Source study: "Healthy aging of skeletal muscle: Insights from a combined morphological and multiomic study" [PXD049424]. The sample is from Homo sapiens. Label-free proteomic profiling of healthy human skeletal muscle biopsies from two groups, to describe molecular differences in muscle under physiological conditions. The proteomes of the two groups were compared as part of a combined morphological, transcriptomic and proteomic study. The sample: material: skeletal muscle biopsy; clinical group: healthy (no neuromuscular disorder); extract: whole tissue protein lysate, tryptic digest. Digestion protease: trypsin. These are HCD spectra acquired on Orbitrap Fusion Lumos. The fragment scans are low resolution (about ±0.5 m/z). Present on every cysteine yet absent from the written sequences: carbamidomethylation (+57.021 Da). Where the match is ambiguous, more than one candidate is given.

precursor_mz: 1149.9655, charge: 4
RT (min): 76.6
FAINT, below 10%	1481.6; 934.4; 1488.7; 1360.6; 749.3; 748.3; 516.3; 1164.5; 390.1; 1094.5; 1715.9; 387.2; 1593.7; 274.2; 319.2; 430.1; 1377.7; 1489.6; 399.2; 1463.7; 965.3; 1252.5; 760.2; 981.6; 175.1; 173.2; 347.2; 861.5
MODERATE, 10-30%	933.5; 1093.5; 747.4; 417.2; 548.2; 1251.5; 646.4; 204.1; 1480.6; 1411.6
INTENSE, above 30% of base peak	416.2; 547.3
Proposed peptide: SLADEPFTCQDSELLCNDCYCSAFSSQCSACGETVMPGSR
Assignment confidence: highly likely
Chemical formula: C184H282N52O72S7
Monoisotopic mass: 4595.8049 Da
Matched intensity: 81%
Bonds covered: 15 of 39
From protein: Four and a half LIM domains protein 3 (FHL3, Q13643)
Location: 74-113
Taxon: Homo sapiens
Measured neutral mass: 4595.833 Da
Order not fixed by the main ion series: S1-D4, P6-T8, C9-E13, L15-Q27, C28-S29, G32-E33, G38-S39
Explained peaks:
y(4)	416.2
y(5)	547.3
y(9)	933.5
y(10)	1093.5
y(7)	747.4
y(4) iso1	417.2
y(5) iso1	548.2
y(12) or y(22) 2+	1251.5
y(6)	646.4
b(13)	1480.6
y(13)	1411.6
b(13) iso1	1481.6
y(9) iso1	934.4
y(7) iso1	748.3
b(5)	516.3
y(11)	1164.5
y(10) iso1	1094.5
y(30)-H2O 2+	1715.9
b(4)	387.2
b(14)	1593.7
y(5) 2+	274.2
y(3)	319.2
y(4)-NH3	399.2
b(13)-NH3	1463.7
y(1)	175.1
a(2)	173.2
b(8)	861.5